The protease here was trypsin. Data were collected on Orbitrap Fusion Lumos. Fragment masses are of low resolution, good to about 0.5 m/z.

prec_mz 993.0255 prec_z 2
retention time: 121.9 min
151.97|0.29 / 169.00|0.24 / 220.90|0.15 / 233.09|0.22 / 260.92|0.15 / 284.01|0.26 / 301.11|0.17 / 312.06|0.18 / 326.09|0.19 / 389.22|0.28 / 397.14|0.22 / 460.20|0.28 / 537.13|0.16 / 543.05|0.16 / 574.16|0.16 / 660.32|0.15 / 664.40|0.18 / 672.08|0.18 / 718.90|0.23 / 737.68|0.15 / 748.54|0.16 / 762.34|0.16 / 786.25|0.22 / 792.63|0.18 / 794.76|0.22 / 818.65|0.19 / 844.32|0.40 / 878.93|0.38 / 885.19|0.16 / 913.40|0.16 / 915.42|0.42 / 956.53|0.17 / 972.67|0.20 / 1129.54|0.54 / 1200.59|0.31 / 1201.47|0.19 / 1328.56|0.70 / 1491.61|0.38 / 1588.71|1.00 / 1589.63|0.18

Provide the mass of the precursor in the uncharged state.
By the relation M = (m/z − 1.00728) × 2, M is 1984.036 Da.

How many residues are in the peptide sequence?
Residue count: 19.

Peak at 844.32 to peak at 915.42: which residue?
Gap: 71.10 | Match: alanine (A) | Residue mass: 71.04

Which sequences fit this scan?
1. IDPAPYQATLASAQAALQR (99%)

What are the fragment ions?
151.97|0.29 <unknown> / 169.00|0.24 <unknown> / 220.90|0.15 <unknown> / 233.09|0.22 <unknown> / 260.92|0.15 <unknown> / 284.01|0.26 <unknown> / 301.11|0.17 <unknown> / 312.06|0.18 <unknown> / 326.09|0.19 <b3+> / 389.22|0.28 <unknown> / 397.14|0.22 <b4+> / 460.20|0.28 <unknown> / 537.13|0.16 <unknown> / 543.05|0.16 <unknown> / 574.16|0.16 <unknown> / 660.32|0.15 <unknown> / 664.40|0.18 <unknown> / 672.08|0.18 <unknown> / 718.90|0.23 <unknown> / 737.68|0.15 <unknown> / 748.54|0.16 <unknown> / 762.34|0.16 <unknown> / 786.25|0.22 <unknown> / 792.63|0.18 <unknown> / 794.76|0.22 <y15++> / 818.65|0.19 <unknown> / 844.32|0.40 <y8+> / 878.93|0.38 <y17++> / 885.19|0.16 <unknown> / 913.40|0.16 <unknown> / 915.42|0.42 <y9+> / 956.53|0.17 <unknown> / 972.67|0.20 <unknown> / 1129.54|0.54 <y11+> / 1200.59|0.31 <y12+> / 1201.47|0.19 <y12+ iso1> / 1328.56|0.70 <y13+> / 1491.61|0.38 <y14+> / 1588.71|1.00 <y15+> / 1589.63|0.18 <y15+ iso1>

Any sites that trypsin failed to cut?
Zero missed sites.

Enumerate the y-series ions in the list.
y8, y9, y11, y12, y13, y14, y15 and y17.

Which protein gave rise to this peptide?
Acriflavin resistance protein A (H16_A3729, Q0K5D6), residues 97 to 115.